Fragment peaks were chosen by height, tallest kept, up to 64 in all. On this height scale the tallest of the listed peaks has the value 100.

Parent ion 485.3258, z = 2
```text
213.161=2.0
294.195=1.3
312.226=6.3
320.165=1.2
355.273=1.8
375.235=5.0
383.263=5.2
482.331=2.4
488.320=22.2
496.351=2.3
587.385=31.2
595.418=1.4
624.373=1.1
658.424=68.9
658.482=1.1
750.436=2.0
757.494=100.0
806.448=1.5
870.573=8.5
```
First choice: VLVAVLLSR
Reliability: 0.99
Other possibilities: n/a
Modifications: none
Chemical formula: C45H84N12O11
Error: -1.2 ppm
Matched intensity: 96%
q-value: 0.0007
Protein: Stalled ribosome sensor GCN1 (Gcn1, E9PVA8)
Position in protein: 568-576
Taxon: Mus musculus
Precursor neutral mass: 968.637 Da
Residues the ladder does not order: L7-R9
Peaks accounted for: 757.494 y7, 658.424 y6, 587.385 y5, 488.320 y4, 870.573 y8, 312.226 b3, 383.263 b4, 375.235 y3, 482.331 b5, 213.161 b2, 595.418 b6, 294.195 y5²⁺

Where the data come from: Taxonomy: Mus musculus. Sample details: material: kidney. Protein digestion was performed with trypsin. The peptides were measured on timsTOF Pro. Multiply charged fragments may be listed at their singly charged m/z, since the data were charge-deconvoluted.